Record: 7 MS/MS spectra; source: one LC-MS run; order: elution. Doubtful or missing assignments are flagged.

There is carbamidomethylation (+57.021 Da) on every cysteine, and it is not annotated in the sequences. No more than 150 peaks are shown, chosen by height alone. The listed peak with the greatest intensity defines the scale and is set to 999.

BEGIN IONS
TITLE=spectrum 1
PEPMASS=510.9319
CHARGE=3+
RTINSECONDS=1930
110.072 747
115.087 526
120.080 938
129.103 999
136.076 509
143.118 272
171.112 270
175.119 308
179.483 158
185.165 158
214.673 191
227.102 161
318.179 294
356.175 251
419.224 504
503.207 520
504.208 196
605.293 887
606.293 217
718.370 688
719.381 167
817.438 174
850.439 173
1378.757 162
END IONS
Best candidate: FAHM(ox)PLVLGETGNK via the M+1 peak
Conf.: 99%
Fragment ions: 318.179: y3 +GNK | 419.224: y4 +T | 605.293: y6 +GE | 718.370: y7 +L | 817.438: y8 +V | 356.175: b3 +FAH | 503.207: b4 +M(ox) | 129.103: y1-H2O | 143.118: internal LG-CO | 171.112: internal LG | 110.072: immonium H | 120.080: immonium F | 504.208: b4 M+1 | 606.293: y6 M+1

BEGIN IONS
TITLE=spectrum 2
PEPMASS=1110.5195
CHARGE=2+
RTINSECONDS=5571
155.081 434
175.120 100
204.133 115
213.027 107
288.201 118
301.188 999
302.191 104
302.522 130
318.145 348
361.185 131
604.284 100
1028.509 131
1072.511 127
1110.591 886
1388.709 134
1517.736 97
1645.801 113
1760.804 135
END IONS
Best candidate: GPYAADGAEGFGVYFIDSTPGK via the M+1 peak
Conf.: 60%
Fragment ions: 204.133: y2 +GK | 301.188: y3 +P | 604.284: y6 +DST | 155.081: b2 +GP | 318.145: b3 +Y | 1072.511: y21-H2O++ | 361.185: internal GFGV | 302.191: y3 M+1

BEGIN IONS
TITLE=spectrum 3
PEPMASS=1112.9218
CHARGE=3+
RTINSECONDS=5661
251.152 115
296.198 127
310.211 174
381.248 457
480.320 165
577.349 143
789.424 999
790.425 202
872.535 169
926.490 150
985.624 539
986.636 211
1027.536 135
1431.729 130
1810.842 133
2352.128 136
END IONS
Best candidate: VPVLAIAAHIPTTEIGTGYFQETHPQELFR via the M+1 peak
Conf.: 75%
Other candidates: VPVLAIAAHIPTTEIGTGYFQ(deam)ETHPQELFR (prob. 15%)
A deamidated peptide is hard to tell from a heavier isotope of the unmodified one.
Fragment ions for the first candidate: 789.424: y6 | 926.490: y7 +H | 1027.536: y8 +T | 296.198: b3 +VPV | 480.320: b5 +LA | 872.535: b9 | 985.624: b10 +I | 251.152: internal HI | 310.211: internal PVL | 381.248: internal PVLA | 790.425: y6 M+1

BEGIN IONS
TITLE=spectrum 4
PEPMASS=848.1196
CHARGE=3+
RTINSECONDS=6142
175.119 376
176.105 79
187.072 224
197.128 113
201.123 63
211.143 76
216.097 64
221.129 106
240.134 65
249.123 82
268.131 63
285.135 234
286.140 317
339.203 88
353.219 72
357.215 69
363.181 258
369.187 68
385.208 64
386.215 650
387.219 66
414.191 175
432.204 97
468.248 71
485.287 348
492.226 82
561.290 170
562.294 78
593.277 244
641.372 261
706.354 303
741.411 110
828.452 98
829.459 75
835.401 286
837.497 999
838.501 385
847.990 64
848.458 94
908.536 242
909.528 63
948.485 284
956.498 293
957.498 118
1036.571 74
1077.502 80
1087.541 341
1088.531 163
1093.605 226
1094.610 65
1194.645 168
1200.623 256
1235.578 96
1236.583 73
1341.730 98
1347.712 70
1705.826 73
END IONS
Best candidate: HFFPLVSGAMIFTGQAPVGVVPNR via the M+1 peak
Conf.: 99%
Fragment ions: 175.119: y1 +R | 386.215: y3 +PN | 485.287: y4 +V | 641.372: y6 +GV | 837.497: y8 +PV | 908.536: y9 +A | 1093.605: y11 +GQ | 1194.645: y12 +T | 1341.730: y13 +F | 285.135: b2 +HF | 432.204: b3 +F | 741.411: b6 +PLV | 828.452: b7 +S | 956.498: b9 +GA | 1087.541: b10 +M | 1200.623: b11 +I | 1347.712: b12 +F | 369.187: y3-NH3 | 414.191: b3-H2O | 197.128: internal PV | 211.143: internal PL | 216.097: internal SGA | 221.129: internal FT-CO | 249.123: internal FT | 353.219: internal PVGV | 357.215: internal LVSG | 387.219: y3 M+1 | 829.459: b7 M+1 | 838.501: y8 M+1 | 957.498: b9 M+1 | 1094.610: y11 M+1

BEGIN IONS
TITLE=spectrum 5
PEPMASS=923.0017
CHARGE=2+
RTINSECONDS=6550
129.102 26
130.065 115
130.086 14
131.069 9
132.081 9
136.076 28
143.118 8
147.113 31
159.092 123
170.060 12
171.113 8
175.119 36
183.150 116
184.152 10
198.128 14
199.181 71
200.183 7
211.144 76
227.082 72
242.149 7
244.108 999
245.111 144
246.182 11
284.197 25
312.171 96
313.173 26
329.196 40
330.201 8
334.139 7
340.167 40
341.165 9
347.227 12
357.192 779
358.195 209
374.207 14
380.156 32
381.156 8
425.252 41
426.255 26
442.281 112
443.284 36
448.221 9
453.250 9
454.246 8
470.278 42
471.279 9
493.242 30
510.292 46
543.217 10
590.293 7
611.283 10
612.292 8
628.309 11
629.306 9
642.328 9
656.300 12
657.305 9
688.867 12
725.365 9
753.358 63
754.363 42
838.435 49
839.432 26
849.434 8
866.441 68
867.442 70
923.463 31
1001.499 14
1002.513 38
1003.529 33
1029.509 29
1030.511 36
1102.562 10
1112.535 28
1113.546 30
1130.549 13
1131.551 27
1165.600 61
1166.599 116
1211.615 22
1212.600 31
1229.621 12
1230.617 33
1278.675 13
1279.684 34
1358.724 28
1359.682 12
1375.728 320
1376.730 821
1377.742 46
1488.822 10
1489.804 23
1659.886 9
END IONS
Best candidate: WGLIPLYN(-nh3)GPQIYTVK
Conf.: 55%
Other candidates: WGLIPLYNGPQ(-nh3)IYTVK (prob. 15%)
The doubt is over which residue is modified.
Fragment ions for the first candidate: 147.113: y1 +K | 246.182: y2 +V | 347.227: y3 +T | 510.292: y4 +Y | 1165.600: y10 | 1278.675: y11 +L | 1375.728: y12 +P | 1488.822: y13 +I | 244.108: b2 +WG | 357.192: b3 +L | 470.278: b4 +I | 129.102: y1-H2O | 130.086: y1-NH3 | 329.196: a3 | 442.281: a4 | 143.118: internal GL-CO | 171.113: internal GL | 183.150: internal IP-CO | 211.144: internal IP | 242.149: internal QI | 284.197: internal GLI | 374.207: internal PLY | 380.156: internal N(-nh3)GPQ | 136.076: immonium Y | 159.092: immonium W | 184.152: internal IP-CO M+1 | 245.111: b2 M+1 | 330.201: a3 M+1 | 358.195: b3 M+1 | 381.156: internal N(-nh3)GPQ M+1 | 443.284: a4 M+1 | 471.279: b4 M+1

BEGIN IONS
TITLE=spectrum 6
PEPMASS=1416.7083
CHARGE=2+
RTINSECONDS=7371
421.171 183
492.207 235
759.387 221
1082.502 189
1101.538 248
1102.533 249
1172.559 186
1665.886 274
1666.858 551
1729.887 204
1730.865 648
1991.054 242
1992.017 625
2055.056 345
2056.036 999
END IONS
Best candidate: IADAYAATPDLPVLM(ox)TAPYFAEAFTR via the M+1 peak
Conf.: 60%
Fragment ions: 1101.538: y9 | 1172.559: y10 +A | 1729.887: y15 | 2055.056: y18 +PDL | 1102.533: b11 | 1730.865: b17 | 421.171: internal ADAY

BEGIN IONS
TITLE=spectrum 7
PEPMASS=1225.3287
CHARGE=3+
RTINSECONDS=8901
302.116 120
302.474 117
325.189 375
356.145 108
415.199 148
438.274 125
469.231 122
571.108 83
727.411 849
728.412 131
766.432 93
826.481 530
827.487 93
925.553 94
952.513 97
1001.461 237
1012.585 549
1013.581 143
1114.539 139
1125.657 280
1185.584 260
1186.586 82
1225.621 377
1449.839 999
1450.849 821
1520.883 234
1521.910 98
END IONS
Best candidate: DWLLESGAELAPEELIIADAAPVQISVIPAAIAER via the M+3 peak
Conf.: 55%
Fragment ions: 727.411: y7 | 302.116: b2 +DW | 415.199: b3 +L | 1001.461: b9 | 1114.539: b10 +L | 1185.584: b11 +A | 325.189: internal PVQ | 356.145: internal PEE | 438.274: internal PVQI | 469.231: internal PEEL | 728.412: y7 M+1 | 1186.586: b11 M+1

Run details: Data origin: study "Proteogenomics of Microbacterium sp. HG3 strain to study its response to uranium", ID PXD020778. Biological source: Microbacterium sp. Digestion was done with trypsin. Instrument of acquisition: Q Exactive HF.